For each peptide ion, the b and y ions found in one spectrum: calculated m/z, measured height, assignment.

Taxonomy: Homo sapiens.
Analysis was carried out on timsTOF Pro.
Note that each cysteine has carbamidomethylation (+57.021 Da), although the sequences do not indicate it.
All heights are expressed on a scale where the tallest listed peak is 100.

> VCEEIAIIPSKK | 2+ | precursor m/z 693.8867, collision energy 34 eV
'260.106' '100' b2
'275.208' '63' y2
'389.149' '80' b3
'459.293' '86' y4
'518.192' '65' b4
'572.377' '95' y5
'631.276' '97' b5
'685.461' '23' y6
'702.313' '61' b6
'756.498' '65' y7
'815.397' '32' b7
'869.582' '17' y8
'928.481' '22' b8
'998.624' '5' y9
'1127.667' '36' y10

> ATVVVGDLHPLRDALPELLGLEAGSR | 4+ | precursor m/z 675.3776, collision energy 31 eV
'316.672' '60' y6^2
'319.172' '30' y3
'390.210' '60' y4
'519.252' '67' y5
'632.336' '62' y6
'687.380' '51' b13^2
'689.358' '98' y7
'779.441' '50' b15^2
'802.442' '38' y8
'892.489' '32' b9
'904.007' '43' y17^2
'949.031' '100' b18^2
'972.537' '51' y18^2
'1034.083' '46' b20^2
'1044.568' '18' y10
'1086.592' '63' y20^2

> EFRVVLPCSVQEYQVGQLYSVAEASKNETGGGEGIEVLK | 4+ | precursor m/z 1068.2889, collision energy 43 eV
'260.197' '30' y2
'433.219' '43' b3
'532.288' '27' b4
'544.781' '58' b9^2
'594.316' '86' b10^2
'594.809' '72' y12^2
'631.356' '68' b5
'658.345' '75' b11^2
'722.866' '100' b12^2
'744.440' '72' b6
'794.912' '49' y16^2
'804.398' '62' b13^2
'841.493' '44' b7
'844.477' '62' y8
'868.427' '30' b14^2
'917.961' '64' b15^2
'944.487' '56' y19^2
'946.472' '33' b16^2
'958.520' '47' y10
'1010.501' '36' b17^2
'1067.043' '47' b18^2
'1069.534' '50' y21^2
'1088.556' '48' b9
'1126.076' '48' y22^2
'1148.575' '51' b19^2
'1187.624' '30' b10
'1188.611' '32' y12
'1190.106' '25' y23^2
'1192.091' '38' b20^2
'1218.616' '30' y24^2
'1268.151' '31' y25^2
'1315.683' '20' b11
'1430.749' '49' y14
'1591.796' '19' y30^2

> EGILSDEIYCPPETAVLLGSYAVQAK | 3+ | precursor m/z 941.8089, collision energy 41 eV
'218.150' '21' y2
'300.155' '19' b3
'340.192' '7' y6^2
'346.208' '20' y3
'413.239' '6' b4
'445.277' '36' y4
'468.761' '15' y9^2
'500.271' '13' b5
'516.314' '16' y5
'525.303' '20' y10^2
'574.837' '8' y11^2
'610.356' '5' y12^2
'615.298' '28' b6
'679.377' '29' y6
'725.401' '8' y14^2
'744.341' '27' b7
'766.409' '37' y7
'773.927' '15' y15^2
'822.454' '17' y16^2
'823.431' '100' y8
'857.425' '50' b8
'902.469' '10' y17^2
'936.515' '16' y9
'984.001' '7' y18^2
'1020.488' '31' b9
'1040.543' '10' y19^2
'1049.599' '24' y10
'1105.064' '5' y20^2
'1148.667' '13' y11
'1180.519' '26' b10
'1219.704' '9' y12
'1262.636' '6' y23^2
'1277.572' '11' b11
'1320.752' '5' y13
'1374.625' '5' b12
'1503.667' '4' b13
'1604.715' '4' b14
'1643.900' '3' y16

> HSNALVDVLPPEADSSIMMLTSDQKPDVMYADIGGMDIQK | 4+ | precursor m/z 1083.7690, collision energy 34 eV
'369.182' '71' b7^2
'388.255' '20' y3
'418.717' '88' b8^2
'431.229' '100' y8^2
'475.259' '69' b9^2
'488.742' '81' y9^2
'503.282' '98' y4
'523.262' '48' b5
'523.785' '85' b10^2
'524.261' '82' y10^2
'622.331' '78' b6
'634.323' '62' y5
'636.833' '98' b12^2
'671.312' '71' y12^2
'672.351' '78' b13^2
'691.344' '71' y6
'737.358' '59' b7
'748.366' '71' y7
'773.381' '47' b15^2
'836.426' '62' b8
'861.450' '43' y8
'938.959' '71' b18^2
'949.510' '72' b9
'976.477' '61' y9
'1004.479' '74' b19^2
'1047.514' '42' y10
'1055.993' '79' y19^2
'1210.577' '42' y11
'1228.579' '73' y22^2
'1341.618' '50' y12
'1350.641' '14' y24^2
'1643.753' '62' y30^2

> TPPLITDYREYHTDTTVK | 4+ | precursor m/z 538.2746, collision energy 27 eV
'332.679' '81' y6^2
'347.229' '58' y3
'448.277' '71' y4
'563.304' '68' y5
'664.351' '49' y6
'706.844' '91' y11^2
'801.410' '51' y7
'814.881' '66' y13^2
'871.423' '100' y14^2
'902.431' '76' b15^2
'927.965' '76' y15^2
'952.955' '47' b16^2

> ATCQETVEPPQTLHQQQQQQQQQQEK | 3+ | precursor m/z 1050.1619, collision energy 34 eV
'461.181' '66' b4
'691.272' '61' b6
'790.340' '82' b7
'919.383' '92' b8
'1115.552' '100' y18^2
'1280.131' '84' y21^2

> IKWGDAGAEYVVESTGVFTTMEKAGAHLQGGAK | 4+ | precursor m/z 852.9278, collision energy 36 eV
'242.186' '11' b2
'400.208' '32' b8^2
'460.251' '57' y5
'464.730' '72' b9^2
'546.261' '40' b10^2
'573.336' '66' y6
'595.796' '58' b11^2
'600.314' '51' b5
'645.330' '94' b12^2
'671.351' '53' b6
'699.862' '52' y14^2
'709.851' '69' b13^2
'750.385' '26' y15^2
'753.367' '58' b14^2
'799.410' '31' b8
'823.920' '51' y16^2
'838.453' '48' y9
'873.454' '70' y17^2
'881.936' '56' b17^2
'901.965' '100' y18^2
'909.490' '35' y10
'928.452' '24' b9
'952.488' '60' y19^2
'996.004' '58' y20^2
'1037.585' '24' y11
'1056.518' '67' b20^2
'1060.526' '57' y21^2
'1091.516' '49' b10
'1110.060' '40' y22^2
'1159.594' '57' y23^2
'1190.584' '43' b11
'1297.668' '38' y13
'1305.647' '25' y25^2
'1418.684' '15' b27^2
'1418.695' '21' b13

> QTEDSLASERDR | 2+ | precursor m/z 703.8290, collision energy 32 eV
'561.215' '42' b5
'575.290' '8' y4
'662.322' '55' y5
'846.443' '64' y7
'961.411' '100' b9
'1232.539' '16' b11

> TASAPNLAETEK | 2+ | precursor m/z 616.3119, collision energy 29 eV
'377.203' '99' y3
'506.246' '48' y4
'577.283' '59' y5
'690.367' '45' y6
'804.410' '15' y7
'901.463' '100' y8
'972.500' '15' y9
'1059.532' '68' y10

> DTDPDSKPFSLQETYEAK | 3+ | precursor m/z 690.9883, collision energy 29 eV
'218.150' '35' y2
'332.109' '72' b3
'347.193' '29' y3
'434.706' '49' y7^2
'491.248' '66' y8^2
'502.222' '65' b9^2
'510.256' '34' y4
'534.764' '35' y9^2
'611.304' '100' y5
'631.221' '50' b6
'656.825' '32' y11^2
'666.309' '57' b12^2
'720.872' '55' y12^2
'730.831' '44' b13^2
'740.346' '44' y6
'759.316' '51' b7
'764.388' '56' y13^2
'781.354' '9' b14^2
'821.902' '94' y14^2
'856.368' '25' b8
'868.405' '47' y7
'870.428' '62' y15^2
'927.941' '40' y16^2
'962.926' '42' b17^2
'978.465' '65' y17^2
'981.489' '20' y8
'1003.437' '33' b9
'1090.469' '14' b10
'1203.553' '33' b11
'1215.589' '38' y10
'1312.642' '37' y11

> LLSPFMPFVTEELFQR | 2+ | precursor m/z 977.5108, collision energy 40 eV
'227.175' '40' b2
'303.178' '43' y2
'314.207' '49' b3
'411.260' '36' b4
'450.246' '100' y3
'558.329' '41' b5
'563.330' '34' y4
'689.369' '45' b6
'692.373' '30' y5
'786.422' '22' b7
'821.415' '73' y6
'922.463' '29' y7
'933.490' '28' b8
'1021.531' '37' y8
'1032.559' '8' b9
'1168.600' '22' y9
'1265.652' '50' y10
'1391.692' '8' b12
'1396.693' '34' y11
'1640.814' '14' y13

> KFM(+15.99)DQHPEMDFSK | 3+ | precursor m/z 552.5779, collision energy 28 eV
'234.145' '40' y2
'381.213' '100' y3
'402.179' '65' b6^2
'427.192' '77' y7^2
'495.721' '6' y8^2
'496.240' '56' y4
'538.233' '48' b4
'559.750' '52' y9^2
'617.264' '51' y10^2
'627.281' '39' y5
'638.260' '57' b10^2
'666.292' '46' b5
'690.782' '61' y11^2
'711.794' '62' b11^2
'755.310' '42' b12^2
'756.323' '41' y6
'764.316' '42' y12^2
'803.350' '30' b6
'853.376' '49' y7

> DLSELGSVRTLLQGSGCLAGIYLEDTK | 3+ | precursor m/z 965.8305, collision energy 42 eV
'229.118' '50' b2
'248.160' '54' y2
'363.187' '62' y3
'445.193' '64' b4
'492.230' '40' y4
'529.777' '72' b10^2
'558.277' '68' b5
'561.806' '37' y10^2
'605.314' '27' y5
'615.298' '70' b6
'641.821' '49' y11^2
'670.332' '46' y12^2
'706.891' '56' b13^2
'735.402' '64' b14^2
'742.359' '60' y14^2
'768.377' '81' y6
'778.918' '45' b15^2
'881.461' '30' y7
'938.483' '55' y8
'957.500' '31' b9
'969.996' '65' y18^2
'979.504' '42' b19^2
'1008.015' '51' b20^2
'1009.520' '21' y9
'1064.557' '94' b21^2
'1097.580' '43' y20^2
'1122.604' '27' y10
'1146.089' '100' b22^2
'1169.607' '63' y22^2
'1202.631' '16' b23^2
'1226.149' '41' y23^2
'1284.716' '60' b12
'1334.187' '58' y25^2
'1339.656' '56' y12
'1412.774' '23' b13
'1483.710' '34' y14